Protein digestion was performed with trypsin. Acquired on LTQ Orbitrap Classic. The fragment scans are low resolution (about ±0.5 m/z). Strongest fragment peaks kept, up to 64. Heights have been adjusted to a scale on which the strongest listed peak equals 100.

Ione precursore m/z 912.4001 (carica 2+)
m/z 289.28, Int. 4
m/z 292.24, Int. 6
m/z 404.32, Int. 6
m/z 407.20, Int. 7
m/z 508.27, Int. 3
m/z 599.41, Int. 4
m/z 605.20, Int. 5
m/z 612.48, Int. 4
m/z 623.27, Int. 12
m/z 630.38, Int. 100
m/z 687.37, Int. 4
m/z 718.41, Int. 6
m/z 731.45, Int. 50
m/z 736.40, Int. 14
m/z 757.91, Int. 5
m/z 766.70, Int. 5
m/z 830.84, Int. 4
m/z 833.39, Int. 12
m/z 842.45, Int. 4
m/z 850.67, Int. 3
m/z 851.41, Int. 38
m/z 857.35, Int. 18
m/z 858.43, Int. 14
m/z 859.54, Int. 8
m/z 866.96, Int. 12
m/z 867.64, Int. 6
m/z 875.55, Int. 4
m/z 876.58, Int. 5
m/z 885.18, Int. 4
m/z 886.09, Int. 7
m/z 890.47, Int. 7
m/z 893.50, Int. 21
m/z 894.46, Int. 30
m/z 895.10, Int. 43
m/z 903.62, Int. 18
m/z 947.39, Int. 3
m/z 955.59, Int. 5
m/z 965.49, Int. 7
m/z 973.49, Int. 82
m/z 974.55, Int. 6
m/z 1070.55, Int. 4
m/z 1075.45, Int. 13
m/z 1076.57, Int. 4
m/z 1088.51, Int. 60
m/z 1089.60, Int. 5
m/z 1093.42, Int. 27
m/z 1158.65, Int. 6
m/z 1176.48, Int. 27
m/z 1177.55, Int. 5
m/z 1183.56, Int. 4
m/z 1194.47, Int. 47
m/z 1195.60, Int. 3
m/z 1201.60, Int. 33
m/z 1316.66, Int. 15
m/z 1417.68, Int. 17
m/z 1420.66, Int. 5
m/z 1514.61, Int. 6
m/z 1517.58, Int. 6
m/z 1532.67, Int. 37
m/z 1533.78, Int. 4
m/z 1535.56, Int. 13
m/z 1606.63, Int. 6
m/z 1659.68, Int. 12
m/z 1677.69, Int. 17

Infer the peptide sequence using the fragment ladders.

The precursor sits at m/z 912.4001 with charge 2+, so the neutral mass is 1822.786 Da.

y series, C-terminal end first, starting from the mass of water plus a proton (19.018):
y ion 289.28: +270.26 = perhaps N + R (order unknown)
y ion 404.32: +115.04 = D
y ion 630.38: +226.06 = perhaps E + P, or L/I + L/I (order unknown)
y ion 731.45: +101.07 = T
y ion 973.49: +242.04 = perhaps E + L/I, or K/Q + N (order unknown)
y ion 1088.51: +115.02 = D
y ion 1201.60: +113.09 = L/I
y ion 1316.66: +115.06 = D
y ion 1417.68: +101.02 = T
y ion 1532.67: +114.99 = D
Going from the last y ion to the whole peptide (MH+): 291.12 = perhaps K/Q + Y (order unknown)

b ions, from the N-terminus, starting at a proton (1.007):
b2 292.24: +291.23 = perhaps K/Q + Y (order unknown)
b3 407.20: +114.96 = D
b4 508.27: +101.07 = T
b5 623.27: +115.00 = D
b6 736.40: +113.13 = L/I
b7 851.41: +115.01 = D
b ion 965.49: +114.08 = maybe N, or G + G
b ion 1093.42: +127.93 = K/Q
b ion 1194.47: +101.05 = T
b ion 1420.66: +226.19 = perhaps E + P, or L/I + L/I (order unknown)
b ion 1535.56: +114.90 = D
b ion 1606.63: +71.07 = A
b ion 1677.69: +71.06 = A
Whole peptide (MH+, less water) minus the last b ion: 128.09 = K/Q

Putting the steps together: (291.23 Da)DTDLD(114.08 Da)(K/Q)T(226.19 Da)DAA(K/Q). This is not a full sequence. L is written for L/I.

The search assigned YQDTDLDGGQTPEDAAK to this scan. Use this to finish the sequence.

291.23 Da is YQ, whose residues add up to 291.122.
114.08 Da is GG, whose residues add up to 114.043.
226.19 Da is PE, whose residues add up to 226.095.
The whole peptide comes to 1822.786 Da, against 1822.786 measured.

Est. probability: 99%
Explained peaks:
  289.28 y3
  292.24 b2
  404.32 y4
  407.20 b3
  508.27 b4
  605.20 b5-H2O
  623.27 b5
  630.38 y6
  718.41 b6-H2O
  731.45 y7
  736.40 b6
  757.91 y15-H2O 2+
  830.84 y16 2+
  833.39 b7-H2O
  842.45 y8-NH3
  851.41 b7
  890.47 b8-H2O
  903.62 parent-H2O 2+
  947.39 b9-H2O
  955.59 y10-H2O
  965.49 b9
  973.49 y10
  974.55 y10 isotope
  1070.55 y11-H2O
  1075.45 b10-H2O
  1088.51 y11
  1089.60 y11 isotope
  1093.42 b10
  1176.48 b11-H2O
  1183.56 y12-H2O
  1194.47 b11
  1195.60 b11 isotope
  1201.60 y12
  1316.66 y13
  1417.68 y14
  1420.66 b13
  1514.61 y15-H2O
  1517.58 b14-H2O
  1532.67 y15
  1533.78 y15 isotope
  1535.56 b14
  1606.63 b15
  1659.68 b16-H2O
  1677.69 b16